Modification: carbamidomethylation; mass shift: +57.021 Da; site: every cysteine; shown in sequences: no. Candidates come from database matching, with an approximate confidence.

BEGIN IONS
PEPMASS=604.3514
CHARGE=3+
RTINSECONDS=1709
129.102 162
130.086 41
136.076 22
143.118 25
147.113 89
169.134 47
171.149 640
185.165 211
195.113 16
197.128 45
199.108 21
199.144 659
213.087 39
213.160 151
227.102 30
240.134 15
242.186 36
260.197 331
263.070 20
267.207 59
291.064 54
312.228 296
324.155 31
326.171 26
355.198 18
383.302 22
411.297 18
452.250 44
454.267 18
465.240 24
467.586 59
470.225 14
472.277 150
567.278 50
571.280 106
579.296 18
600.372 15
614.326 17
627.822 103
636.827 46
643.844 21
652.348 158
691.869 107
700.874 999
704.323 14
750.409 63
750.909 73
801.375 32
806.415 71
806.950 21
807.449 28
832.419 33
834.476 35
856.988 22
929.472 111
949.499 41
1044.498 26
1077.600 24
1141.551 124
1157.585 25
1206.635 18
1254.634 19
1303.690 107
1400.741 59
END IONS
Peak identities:
y1 +K	147.113
y2 +L	260.197
y4 +PD	472.277
y5 +K	600.372
y7 +SF	834.476
y8 +D	949.499
y9 +K	1077.600
y10 +E	1206.635
y11 +P	1303.690
y11^2+	652.348
y12 +P	1400.741
y12^2+	700.874
y13^2+ +V	750.409
y14^2+ +I	806.950
b2 +VV	199.144
b3 +I	312.228
b4 +V	411.297
y1-H2O	129.102
y1-NH3	130.086
y2-H2O	242.186
y4-H2O	454.267
y12-H2O^2+	691.869
a2	171.149
a4	383.302
VP-CO internal	169.134
VI-CO internal	185.165
PP internal	195.113
VP internal	197.128
PE-CO internal	199.108
PD internal	213.087
VI internal	213.160
PE internal	227.102
PPE internal	324.155
PDL internal	326.171
PEK internal	355.198
PPEK internal	452.250
PEKD internal	470.225
PPEKD internal	567.278
PEKDSF internal	704.323
y13^2+ 13C	750.909
y14^2+ 13C	807.449
Suggested sequence: VVIVPPEKDSFKPDLK, 99%
Calculated monoisotopic mass: 1810.0240 Da; Precursor error: +4.6 ppm; Share of listed intensity explained: 83%; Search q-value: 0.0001; Source protein: Aminotransferase (Cthe_0580, A3DCY7); Position in protein: 145-160; Protein's organism: Acetivibrio thermocellus; Precursor neutral mass: 1810.032 Da; Residues the ladder does not order: S10-F11, P13-D14

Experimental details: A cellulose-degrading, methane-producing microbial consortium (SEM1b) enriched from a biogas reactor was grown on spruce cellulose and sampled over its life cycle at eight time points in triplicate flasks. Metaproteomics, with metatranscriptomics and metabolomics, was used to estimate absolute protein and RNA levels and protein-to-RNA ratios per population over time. Sample details: organism: SEM1b microbial consortium (Ruminiclostridium thermocellum, Coprothermobacter proteolyticus, Methanothermobacter thermautotrophicus and others); material: cells from culture; medium: spruce cellulose medium; time: 23 h. Proteins were cut into peptides with trypsin. Spectra from Q Exactive, fragmentation method HCD.